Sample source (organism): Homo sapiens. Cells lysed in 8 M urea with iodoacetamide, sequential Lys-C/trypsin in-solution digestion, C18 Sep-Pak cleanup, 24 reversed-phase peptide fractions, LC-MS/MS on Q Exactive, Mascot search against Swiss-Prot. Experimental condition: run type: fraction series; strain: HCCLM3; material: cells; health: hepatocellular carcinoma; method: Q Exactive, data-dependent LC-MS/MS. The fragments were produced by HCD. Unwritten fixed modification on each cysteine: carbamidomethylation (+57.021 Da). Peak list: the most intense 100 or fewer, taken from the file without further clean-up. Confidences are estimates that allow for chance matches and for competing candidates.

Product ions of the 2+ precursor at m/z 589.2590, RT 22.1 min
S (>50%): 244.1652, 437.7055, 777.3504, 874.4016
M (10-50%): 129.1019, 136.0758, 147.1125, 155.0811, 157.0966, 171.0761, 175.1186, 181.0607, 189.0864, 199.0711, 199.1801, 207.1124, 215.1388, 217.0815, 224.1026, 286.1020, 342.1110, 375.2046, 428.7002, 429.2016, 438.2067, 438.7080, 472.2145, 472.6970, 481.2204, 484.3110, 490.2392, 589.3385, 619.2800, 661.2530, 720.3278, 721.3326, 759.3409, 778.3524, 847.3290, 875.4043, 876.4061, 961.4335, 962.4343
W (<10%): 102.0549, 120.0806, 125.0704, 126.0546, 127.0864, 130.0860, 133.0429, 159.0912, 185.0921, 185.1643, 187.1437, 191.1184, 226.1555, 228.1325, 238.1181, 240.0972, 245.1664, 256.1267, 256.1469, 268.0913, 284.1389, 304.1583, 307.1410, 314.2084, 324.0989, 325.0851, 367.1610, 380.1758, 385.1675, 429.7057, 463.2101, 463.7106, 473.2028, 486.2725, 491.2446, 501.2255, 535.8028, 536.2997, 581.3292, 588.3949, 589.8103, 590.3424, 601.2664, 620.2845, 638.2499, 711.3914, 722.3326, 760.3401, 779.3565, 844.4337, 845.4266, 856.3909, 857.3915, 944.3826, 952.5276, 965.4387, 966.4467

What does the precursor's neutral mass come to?
The neutral mass is 1176.503 Da, from (m/z − 1.00728) × 2.

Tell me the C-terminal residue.
R, that is, arginine.

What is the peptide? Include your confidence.
ESSPGTEWER 0.99

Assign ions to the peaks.
a1 (102.0549); int PG-CO (127.0864); int PG (155.0811); int SP-CO (157.0966); imm W (159.0912); y1 (175.1186); int SP (185.0921); a2 (189.0864); b2-H2O (199.0711); b2 (217.0815); int PGT-H2O (238.1181); int PGT (256.1267); b3-H2O (286.1020); y2 (304.1583); y6-H2O++ (380.1758); int PGTE (385.1675); y7-H2O++ (428.7002); y7-H2O++ M+1 (429.2016); y7-H2O++ M+2 (429.7057); y7++ (437.7055); y7++ M+1 (438.2067); y7++ M+2 (438.7080); y8-H2O++ (472.2145); y8++ (481.2204); y3 (490.2392); y3 M+1 (491.2446); y4-H2O (601.2664); y4 (619.2800); y4 M+1 (620.2845); y5 (720.3278); y5 M+1 (721.3326); y5 M+2 (722.3326); y6-H2O (759.3409); y6-H2O M+1 (760.3401); y6 (777.3504); y6 M+1 (778.3524); y6 M+2 (779.3565); y7-H2O (856.3909); y7-H2O M+1 (857.3915); y7 (874.4016); y7 M+1 (875.4043); y7 M+2 (876.4061); y8 (961.4335); y8 M+1 (962.4343)

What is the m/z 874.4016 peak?
The peak at m/z 874.4016 is the ion y7, which here means the last 7 residues (PGTEWER), charge 1+.

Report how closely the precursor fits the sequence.
Expected m/z 589.2596; deviation -1.1 ppm.

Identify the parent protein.
Clathrin light chain A (CLTA, P09496), residues 204 to 213.

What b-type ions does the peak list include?
b2.